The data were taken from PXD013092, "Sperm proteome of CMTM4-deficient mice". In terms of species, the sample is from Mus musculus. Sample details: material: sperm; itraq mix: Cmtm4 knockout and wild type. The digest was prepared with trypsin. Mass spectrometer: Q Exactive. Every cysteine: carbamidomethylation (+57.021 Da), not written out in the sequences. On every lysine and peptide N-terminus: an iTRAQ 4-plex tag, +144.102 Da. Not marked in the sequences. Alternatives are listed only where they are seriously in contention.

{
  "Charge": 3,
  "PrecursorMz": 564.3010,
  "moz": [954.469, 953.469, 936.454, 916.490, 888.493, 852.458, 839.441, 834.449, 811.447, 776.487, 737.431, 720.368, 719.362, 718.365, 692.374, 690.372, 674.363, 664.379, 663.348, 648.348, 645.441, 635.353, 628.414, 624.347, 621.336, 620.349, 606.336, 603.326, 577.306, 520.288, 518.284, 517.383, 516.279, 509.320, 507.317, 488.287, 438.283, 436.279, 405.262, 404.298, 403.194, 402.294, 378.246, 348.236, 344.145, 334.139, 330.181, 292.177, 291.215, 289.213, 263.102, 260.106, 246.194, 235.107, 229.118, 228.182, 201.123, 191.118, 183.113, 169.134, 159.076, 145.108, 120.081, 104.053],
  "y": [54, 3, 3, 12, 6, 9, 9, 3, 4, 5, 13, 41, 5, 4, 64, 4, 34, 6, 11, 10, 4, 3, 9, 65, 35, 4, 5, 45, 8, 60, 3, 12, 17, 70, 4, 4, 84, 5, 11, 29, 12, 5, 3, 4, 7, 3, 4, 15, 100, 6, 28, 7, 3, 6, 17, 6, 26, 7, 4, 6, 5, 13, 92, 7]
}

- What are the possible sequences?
  FLDTAFDLDAFK, probability 99%

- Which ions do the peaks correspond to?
  291.215	y(1) +K
438.283	y(2) +F
509.320	y(3) +A
624.347	y(4) +D
737.431	y(5) +L
852.458	y(6) +D
292.177	b(1) +F
405.262	b(2) +L
520.288	b(3) +D
621.336	b(4) +T
692.374	b(5) +A
839.441	b(6) +F
954.469	b(7) +D
606.336	y(4)-H2O
834.449	y(6)-H2O
577.306	y(9)-H2O++
603.326	b(4)-H2O
674.363	b(5)-H2O
936.454	b(7)-H2O
664.379	a(5)
811.447	a(6)
201.123	internal-LD-CO
229.118	internal-LD
235.107	internal-FD-CO
263.102	internal-FD
334.139	internal-AFD
344.145	internal-DLD
120.081	imm. F
145.108	cleaved tag

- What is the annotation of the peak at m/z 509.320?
  What appears at m/z 509.320 is y(3), namely the last 3 residues (AFK), charge 1+.

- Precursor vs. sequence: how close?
  A theoretical m/z of 564.3025 puts the error at -2.7 ppm.

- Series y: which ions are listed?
  y1, y2, y3, y4, y5 and y6.

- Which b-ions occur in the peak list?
  b1, b2, b3, b4, b5, b6 and b7.